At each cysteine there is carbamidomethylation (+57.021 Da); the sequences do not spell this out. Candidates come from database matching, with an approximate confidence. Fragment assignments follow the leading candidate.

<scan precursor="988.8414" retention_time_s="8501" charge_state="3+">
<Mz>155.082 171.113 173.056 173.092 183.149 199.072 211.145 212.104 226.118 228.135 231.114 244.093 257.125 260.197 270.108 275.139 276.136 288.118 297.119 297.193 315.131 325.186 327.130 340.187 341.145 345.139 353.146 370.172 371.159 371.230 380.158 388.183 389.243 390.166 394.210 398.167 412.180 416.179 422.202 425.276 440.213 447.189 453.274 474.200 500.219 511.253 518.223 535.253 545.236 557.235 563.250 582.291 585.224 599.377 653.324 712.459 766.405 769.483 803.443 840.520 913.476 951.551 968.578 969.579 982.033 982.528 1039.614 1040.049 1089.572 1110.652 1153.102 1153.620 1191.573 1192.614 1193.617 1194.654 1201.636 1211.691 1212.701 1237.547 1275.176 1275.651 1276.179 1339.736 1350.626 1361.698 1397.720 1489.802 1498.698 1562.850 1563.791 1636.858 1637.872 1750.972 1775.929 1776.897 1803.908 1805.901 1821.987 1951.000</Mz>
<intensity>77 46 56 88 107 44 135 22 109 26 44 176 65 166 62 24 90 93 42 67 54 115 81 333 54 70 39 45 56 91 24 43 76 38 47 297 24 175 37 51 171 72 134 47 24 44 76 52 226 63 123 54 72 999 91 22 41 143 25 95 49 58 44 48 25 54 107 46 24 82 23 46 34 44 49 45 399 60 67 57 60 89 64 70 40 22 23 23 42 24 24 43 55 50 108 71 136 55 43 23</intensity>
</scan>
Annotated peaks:
b2-H2O 155.082
internal AV 171.113
internal DG 173.056
b2 173.092
internal IP-CO 183.149
internal IP 211.145
internal PGA 226.118
internal GAV 228.135
internal ADG 244.093
internal QQ 257.125
y2 260.197
b3-H2O 270.108
internal FQ 276.136
b3 288.118
internal ADGA 315.131
internal PGAV 325.186
b4-H2O 327.130
internal PLE 340.187
b4 345.139
y3-H2O 371.230
a5 388.183
y3 389.243
b5-H2O 398.167
b5 416.179
internal IPLE 453.274
a6 535.253
b6-H2O 545.236
b6 563.250
y5 599.377
y6 712.459
y7 769.483
y8 840.520
y9-NH3 951.551
y9 968.578
y9 M+1 969.579
y10 1039.614
y11 1110.652
y23^2+ 1153.102
y24^2+ 1201.636
y12 1211.691
y12 M+1 1212.701
b14 1237.547
y25^2+ 1275.176
b15 1350.626
Rank 1: TADGAFPGAVDAAALFQQTAAQAGIPLEIK + a sodium ion in place of a proton (+21.982 Da) (site open) (90%)
Protein: Peptide/nickel/opine uptake family ABC transporter, periplasmic substrate-binding protein (SPO2995, Q5LP55); Position in protein: 405-434; Species: Ruegeria pomeroyi; Observed mass: 2963.502 Da

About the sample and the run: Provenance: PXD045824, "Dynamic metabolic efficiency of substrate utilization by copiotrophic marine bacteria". Species in the dataset: Alteromonas macleodii and Ruegeria pomeroyi DSS-3. Sample conditions: strain: DSS-3; material: cells; medium: acetate. Digestion of the proteins employed trypsin. Spectrometer: Orbitrap Fusion.